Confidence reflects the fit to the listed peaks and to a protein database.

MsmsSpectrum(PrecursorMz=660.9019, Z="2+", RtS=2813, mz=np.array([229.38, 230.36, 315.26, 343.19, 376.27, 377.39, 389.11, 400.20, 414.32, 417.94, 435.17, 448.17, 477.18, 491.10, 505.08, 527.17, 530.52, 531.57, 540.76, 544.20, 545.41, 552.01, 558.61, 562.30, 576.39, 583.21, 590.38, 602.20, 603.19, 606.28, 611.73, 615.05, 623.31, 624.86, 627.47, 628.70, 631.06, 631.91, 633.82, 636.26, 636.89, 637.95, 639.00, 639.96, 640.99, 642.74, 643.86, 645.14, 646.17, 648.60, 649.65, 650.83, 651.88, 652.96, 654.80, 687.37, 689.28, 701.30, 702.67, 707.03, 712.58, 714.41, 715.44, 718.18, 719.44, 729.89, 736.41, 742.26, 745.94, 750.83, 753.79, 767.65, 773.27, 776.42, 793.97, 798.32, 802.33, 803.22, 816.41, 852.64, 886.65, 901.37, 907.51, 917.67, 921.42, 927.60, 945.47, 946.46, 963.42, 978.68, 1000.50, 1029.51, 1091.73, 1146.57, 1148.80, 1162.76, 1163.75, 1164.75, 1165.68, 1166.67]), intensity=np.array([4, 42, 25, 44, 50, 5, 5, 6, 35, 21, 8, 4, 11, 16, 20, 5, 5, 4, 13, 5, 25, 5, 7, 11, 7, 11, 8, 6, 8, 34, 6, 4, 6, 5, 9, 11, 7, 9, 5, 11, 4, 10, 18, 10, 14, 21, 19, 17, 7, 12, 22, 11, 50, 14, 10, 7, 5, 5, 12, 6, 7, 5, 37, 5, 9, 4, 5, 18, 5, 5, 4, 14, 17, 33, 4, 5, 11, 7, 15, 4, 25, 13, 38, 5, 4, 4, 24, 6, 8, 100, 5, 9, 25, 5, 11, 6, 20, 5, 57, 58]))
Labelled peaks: y6 (978.68) | y1 (376.27) | parent-H2O++ (651.88) | b1 (343.19) | y5 (907.51) | b4 (715.44) | b2 (414.32) | y3 (606.28) | y4 (776.42) | b3 (545.41) | a1 (315.26) | b6 (945.47) | y2 (477.18) | b6 isotope (946.46) | y1 isotope (377.39) | b6-H2O (927.60)
Rank 1: (+229.16)-IAMK(+42.01)ETK(+229.16), good
Molecular formula: C53[13C]8H107N11[15N]2O16S
Precursor error: +0.3 ppm
Intensity explained: 36%
Backbone bonds with an ion: 6 of 6
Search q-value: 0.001
Protein: Brefeldin A-inhibited guanine nucleotide-exchange protein 2 (ARFGEF2, Q9Y6D5)
Location: 827-833
Organism: Homo sapiens
Observed mass: 1319.789 Da

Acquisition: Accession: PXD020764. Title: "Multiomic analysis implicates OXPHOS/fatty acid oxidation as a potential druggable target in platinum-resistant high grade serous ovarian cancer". In terms of species, the sample is from Homo sapiens. Sample conditions: material: cells; health: high grade serous ovarian cancer; extract: acetyl-lysine peptide enrichment (acetylome); multiplexed conditions: cell line pairs (platinum-sensitive and resistant), carboplatin 8 h, 24 h or vehicle, plus bridge channel. Proteolytic enzyme: trypsin. The fragmentation method was CID, and the measurements were made on Orbitrap Fusion. Expect fragment mass errors of up to 0.5 m/z.